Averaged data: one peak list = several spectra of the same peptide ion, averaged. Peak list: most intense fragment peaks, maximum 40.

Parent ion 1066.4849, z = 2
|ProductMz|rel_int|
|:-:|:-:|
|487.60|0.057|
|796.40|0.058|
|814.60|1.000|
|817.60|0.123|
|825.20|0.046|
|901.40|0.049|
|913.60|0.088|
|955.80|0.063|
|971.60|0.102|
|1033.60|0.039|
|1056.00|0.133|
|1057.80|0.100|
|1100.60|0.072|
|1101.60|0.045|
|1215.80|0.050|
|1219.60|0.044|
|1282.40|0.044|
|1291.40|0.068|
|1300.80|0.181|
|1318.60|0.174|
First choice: SIEGTADDEDEGVPTEQAIR
ID confidence: about even, 60%
Identified fragments:
814.60	y7
1318.60	b13
1057.80	prec-H2O^2
913.60	y8
487.60	y4
1219.60	b12
1033.60	b10

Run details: Species: Danio rerio. Dissociation method: CID. Low-resolution MS/MS; allow 0.5 m/z on fragment masses.